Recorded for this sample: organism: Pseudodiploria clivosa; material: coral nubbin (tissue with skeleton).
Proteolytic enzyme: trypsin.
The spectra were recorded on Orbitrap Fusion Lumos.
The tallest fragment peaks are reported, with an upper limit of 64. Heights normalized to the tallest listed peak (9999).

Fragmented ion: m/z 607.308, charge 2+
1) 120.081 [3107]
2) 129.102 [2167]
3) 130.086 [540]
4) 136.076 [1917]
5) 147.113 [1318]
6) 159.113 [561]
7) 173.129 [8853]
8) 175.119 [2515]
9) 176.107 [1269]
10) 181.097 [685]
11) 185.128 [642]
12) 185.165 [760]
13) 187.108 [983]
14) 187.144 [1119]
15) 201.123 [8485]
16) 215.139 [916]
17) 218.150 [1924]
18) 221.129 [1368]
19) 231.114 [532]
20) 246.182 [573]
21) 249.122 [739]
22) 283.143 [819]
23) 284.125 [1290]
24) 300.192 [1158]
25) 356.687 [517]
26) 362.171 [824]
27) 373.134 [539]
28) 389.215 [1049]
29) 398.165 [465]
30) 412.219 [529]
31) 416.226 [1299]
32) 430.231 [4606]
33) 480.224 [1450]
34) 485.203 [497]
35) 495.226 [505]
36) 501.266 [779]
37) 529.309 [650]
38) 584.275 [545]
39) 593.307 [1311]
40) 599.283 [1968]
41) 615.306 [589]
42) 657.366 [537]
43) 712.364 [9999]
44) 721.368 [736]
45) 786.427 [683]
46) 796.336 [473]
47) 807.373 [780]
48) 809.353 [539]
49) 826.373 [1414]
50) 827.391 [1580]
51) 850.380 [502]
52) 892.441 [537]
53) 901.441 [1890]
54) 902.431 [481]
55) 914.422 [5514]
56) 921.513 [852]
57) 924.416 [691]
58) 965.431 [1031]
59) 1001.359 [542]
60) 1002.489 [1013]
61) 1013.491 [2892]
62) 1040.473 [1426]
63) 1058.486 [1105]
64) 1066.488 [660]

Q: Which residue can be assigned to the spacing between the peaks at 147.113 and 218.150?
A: Gap 71.037: alanine (A), residue mass 71.037.

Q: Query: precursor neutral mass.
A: 1212.601 Da, found by subtracting 1.00728 from the m/z and multiplying the difference by 2.

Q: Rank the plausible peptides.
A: SLVSDPNAPN(deam)AK (prob. 98%)

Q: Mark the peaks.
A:
y1 +K 147.113
y2 +A 218.150
y4 +PN(deam) 430.231
y5 +A 501.266
y6 +N 615.306
y7 +P 712.364
y7²⁺ 356.687
y8 +D 827.391
y9 +S 914.422
y10 +V 1013.491
b2 +SL 201.123
b3 +V 300.192
y1-H2O 129.102
y1-NH3 130.086
y4-H2O 412.219
a2 173.129
int. VS-CO 159.113
int. VS 187.108
int. PNA 283.143
int. APN(deam) 284.125
int. DPNA 398.165

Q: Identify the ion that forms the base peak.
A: m/z 712.364 is assigned as y7, that is, the last 7 residues (PNAPNAK), charge 1+.